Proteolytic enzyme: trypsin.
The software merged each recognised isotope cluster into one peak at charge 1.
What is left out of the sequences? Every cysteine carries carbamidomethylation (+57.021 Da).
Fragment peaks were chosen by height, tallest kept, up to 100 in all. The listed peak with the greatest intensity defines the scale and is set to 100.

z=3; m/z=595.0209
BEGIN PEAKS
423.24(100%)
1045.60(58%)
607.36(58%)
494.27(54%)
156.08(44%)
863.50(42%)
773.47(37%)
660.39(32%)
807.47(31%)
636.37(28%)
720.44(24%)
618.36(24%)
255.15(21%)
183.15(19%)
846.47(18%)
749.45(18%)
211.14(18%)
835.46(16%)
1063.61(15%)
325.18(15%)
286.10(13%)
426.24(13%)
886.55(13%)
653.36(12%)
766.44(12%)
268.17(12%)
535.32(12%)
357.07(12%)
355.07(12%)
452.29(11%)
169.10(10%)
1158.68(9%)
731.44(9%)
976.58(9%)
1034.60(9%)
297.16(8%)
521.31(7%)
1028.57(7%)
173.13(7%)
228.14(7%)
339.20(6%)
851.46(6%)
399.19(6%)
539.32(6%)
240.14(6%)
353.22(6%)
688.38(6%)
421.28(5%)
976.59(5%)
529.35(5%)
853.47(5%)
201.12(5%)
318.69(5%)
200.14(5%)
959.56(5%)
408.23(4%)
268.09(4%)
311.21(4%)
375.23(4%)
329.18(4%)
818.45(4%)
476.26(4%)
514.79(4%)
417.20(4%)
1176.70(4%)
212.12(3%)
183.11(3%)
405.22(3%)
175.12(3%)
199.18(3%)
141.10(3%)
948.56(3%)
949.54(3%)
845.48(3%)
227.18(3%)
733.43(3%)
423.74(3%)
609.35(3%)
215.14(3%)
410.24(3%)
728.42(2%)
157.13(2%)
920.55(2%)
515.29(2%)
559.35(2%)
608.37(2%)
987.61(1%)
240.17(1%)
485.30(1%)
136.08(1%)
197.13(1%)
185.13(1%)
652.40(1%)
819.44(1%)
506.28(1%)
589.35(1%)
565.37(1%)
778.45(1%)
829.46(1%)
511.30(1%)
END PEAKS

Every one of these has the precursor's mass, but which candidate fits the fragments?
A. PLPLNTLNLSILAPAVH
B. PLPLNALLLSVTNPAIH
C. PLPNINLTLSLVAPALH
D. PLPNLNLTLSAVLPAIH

Candidate A: PLPLNTLNLSILAPAVH. Matched b and y ion counts: 18 for A, 6 for B, 12 for C and 10 for D.

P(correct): 0.99
Labelled peaks:
mz,ion
423.24,y4
1045.60,b10-H2O
607.36,y6
494.27,y5
156.08,y1
863.50,b8
807.47,y8
636.37,b6
720.44,y7
618.36,b6-H2O
255.15,y2
183.15,a2
846.47,b8-NH3
749.45,b7
211.14,b2
1063.61,b10
426.24,int PLNT
653.36,int PLNTLN
268.17,int PAV
535.32,b5
169.10,int AP
1158.68,b11-H2O
731.44,b7-H2O
1034.60,y10
173.13,int LS-CO
228.14,int LN
339.20,int APAV
539.32,int PLNTL
240.14,int APA
353.22,int LAPA
421.28,b4
976.59,b9
201.12,int LS
200.14,int LN-CO
959.56,b9-NH3
329.18,int LNT
1176.70,b11
212.12,y4++
183.11,int LS-H2O
405.22,y4-H2O
199.18,int IL-CO
141.10,int AP-CO
845.48,b8-H2O
227.18,int IL
215.14,int TL
157.13,int LA-CO
608.37,a6
197.13,int TL-H2O
185.13,int LA
589.35,parent-NH3+++
778.45,y15-NH3++